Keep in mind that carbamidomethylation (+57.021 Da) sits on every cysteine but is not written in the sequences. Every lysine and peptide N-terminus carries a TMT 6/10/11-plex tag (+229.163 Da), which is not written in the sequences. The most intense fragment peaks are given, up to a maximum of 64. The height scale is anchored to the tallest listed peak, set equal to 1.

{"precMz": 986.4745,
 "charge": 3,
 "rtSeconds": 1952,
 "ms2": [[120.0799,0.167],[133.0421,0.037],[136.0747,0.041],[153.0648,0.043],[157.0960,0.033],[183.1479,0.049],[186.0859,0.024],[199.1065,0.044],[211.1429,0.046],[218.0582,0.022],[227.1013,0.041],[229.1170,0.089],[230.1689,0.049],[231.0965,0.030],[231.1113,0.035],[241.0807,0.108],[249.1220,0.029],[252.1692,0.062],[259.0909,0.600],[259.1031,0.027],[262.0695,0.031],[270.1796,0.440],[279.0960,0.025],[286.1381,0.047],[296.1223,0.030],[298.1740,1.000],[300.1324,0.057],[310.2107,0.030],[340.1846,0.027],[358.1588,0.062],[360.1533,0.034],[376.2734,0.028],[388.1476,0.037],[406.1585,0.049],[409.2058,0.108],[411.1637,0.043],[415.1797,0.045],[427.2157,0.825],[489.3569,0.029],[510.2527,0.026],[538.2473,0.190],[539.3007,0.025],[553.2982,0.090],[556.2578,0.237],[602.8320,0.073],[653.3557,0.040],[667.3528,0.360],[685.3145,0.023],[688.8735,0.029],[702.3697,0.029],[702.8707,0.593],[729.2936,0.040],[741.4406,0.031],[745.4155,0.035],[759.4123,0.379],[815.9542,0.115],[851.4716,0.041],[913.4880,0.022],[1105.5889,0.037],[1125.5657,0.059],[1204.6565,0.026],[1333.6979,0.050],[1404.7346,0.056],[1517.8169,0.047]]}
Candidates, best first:
#1 MKEEEVEALLAGQEDSNGCINY (90%)
Chemical formula: C119[13C]8H203N29[15N]2O45S2
Calculated monoisotopic mass: 2956.4200 Da
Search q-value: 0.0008
Neutral mass: 2956.402 Da
Residues the ladder does not order: M1-E5, G12-C19, N21-Y22
Matched peaks:
- y2, 296.1223
- y3, 409.2058
- b5, 1105.5889
- b5 2+, 553.2982
- b6, 1204.6565
- b6 2+, 602.8320
- b7, 1333.6979
- b7 2+, 667.3528
- b8, 1404.7346
- b8 2+, 702.8707
- b9, 1517.8169
- b9 2+, 759.4123
- b10 2+, 815.9542
- b11 2+, 851.4716
- y2-NH3, 279.0960
- int. SNG, 259.1031
- int. EEV, 358.1588
- imm. C(cam), 133.0421
- imm. Y, 136.0747
- tag ion, 230.1689

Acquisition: For digestion, trypsin was used. Fragmentation was done with HCD.